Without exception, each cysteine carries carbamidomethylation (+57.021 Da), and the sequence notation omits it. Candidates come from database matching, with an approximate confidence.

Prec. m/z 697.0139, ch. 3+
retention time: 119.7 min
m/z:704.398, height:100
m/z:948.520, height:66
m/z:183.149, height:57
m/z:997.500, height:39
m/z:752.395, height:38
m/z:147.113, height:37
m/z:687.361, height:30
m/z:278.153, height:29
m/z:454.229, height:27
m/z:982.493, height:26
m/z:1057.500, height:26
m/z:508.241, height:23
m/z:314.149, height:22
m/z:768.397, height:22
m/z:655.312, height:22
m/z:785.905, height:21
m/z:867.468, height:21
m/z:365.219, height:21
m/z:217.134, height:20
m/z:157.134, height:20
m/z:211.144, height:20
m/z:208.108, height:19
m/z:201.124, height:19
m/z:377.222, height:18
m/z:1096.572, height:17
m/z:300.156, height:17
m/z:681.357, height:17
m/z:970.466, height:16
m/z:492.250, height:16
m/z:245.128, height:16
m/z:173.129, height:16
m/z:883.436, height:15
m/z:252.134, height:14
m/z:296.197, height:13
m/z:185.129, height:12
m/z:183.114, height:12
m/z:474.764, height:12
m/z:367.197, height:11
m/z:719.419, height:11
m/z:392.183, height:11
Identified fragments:
* 147.113 = y1
* 367.197 = y3
* 454.229 = y4
* 681.357 = y6
* 752.395 = y7
* 883.436 = y8
* 970.466 = y9
* 1057.500 = y10
* 201.124 = b2
* 183.114 = b2-H2O
* 296.197 = b3-H2O
* 173.129 = a2
* 300.156 = int(DAL)
Call: VTIAQGYDALSSMANISGYK, fairly confident, 90%
Modified residues: none
Formula: C91H145N23O31S
Explained intensity: 27%
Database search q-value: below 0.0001
From protein: NAD(P) transhydrogenase, mitochondrial (Nnt, Q61941)
Protein's organism: Mus musculus
Precursor neutral mass: 2088.020 Da
Order not shown by the fragments: V1-T2, I3-L10, N15-I16, G18-Y19

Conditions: Taxon: Mus musculus. The sample: genotype: wild type. The proteins had been digested by trypsin. Precursors were fragmented using HCD.